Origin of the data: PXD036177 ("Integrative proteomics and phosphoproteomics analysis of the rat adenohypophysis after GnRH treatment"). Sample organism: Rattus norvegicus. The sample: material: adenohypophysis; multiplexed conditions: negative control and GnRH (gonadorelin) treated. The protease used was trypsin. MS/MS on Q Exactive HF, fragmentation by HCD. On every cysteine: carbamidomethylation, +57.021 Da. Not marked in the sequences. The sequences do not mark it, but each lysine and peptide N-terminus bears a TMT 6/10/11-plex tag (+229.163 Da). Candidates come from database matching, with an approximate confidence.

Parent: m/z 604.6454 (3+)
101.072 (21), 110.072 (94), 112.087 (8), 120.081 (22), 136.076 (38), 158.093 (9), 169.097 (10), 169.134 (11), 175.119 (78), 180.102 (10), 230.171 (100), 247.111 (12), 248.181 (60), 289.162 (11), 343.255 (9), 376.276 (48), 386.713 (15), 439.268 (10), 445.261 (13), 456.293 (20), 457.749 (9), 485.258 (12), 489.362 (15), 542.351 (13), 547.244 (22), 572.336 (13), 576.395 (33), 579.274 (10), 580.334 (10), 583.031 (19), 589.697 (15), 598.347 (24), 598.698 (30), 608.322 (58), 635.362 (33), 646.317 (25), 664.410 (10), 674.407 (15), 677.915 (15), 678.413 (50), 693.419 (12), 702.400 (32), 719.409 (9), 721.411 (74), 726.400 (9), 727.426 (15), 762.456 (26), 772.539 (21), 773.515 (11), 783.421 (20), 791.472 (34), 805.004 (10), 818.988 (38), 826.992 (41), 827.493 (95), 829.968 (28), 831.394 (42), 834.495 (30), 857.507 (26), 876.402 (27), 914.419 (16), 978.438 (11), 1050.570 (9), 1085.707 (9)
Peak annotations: {"175.119": "y1", "289.162": "y2", "547.244": "y4", "646.317": "y5", "831.394": "y7", "978.438": "y8", "445.261": "b3", "608.322": "b4", "721.411": "b5", "834.495": "b6", "158.093": "y1-NH3", "580.334": "a4", "101.072": "Imm-Q", "112.087": "Imm-R-NH3", "136.076": "Imm-Y", "230.171": "cleaved tag"}
Hits: {"GASYLLM(ox)GQVEENR": "near certain, 99%"}
Mods: oxidation on M7; Theoretical neutral mass: 1810.9086 Da; Error: +3.2 ppm; Cleavages seen: 9 of 13; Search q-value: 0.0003; Protein: Procollagen C-endopeptidase enhancer 1 (Pcolce, O08628); Organism: Rattus norvegicus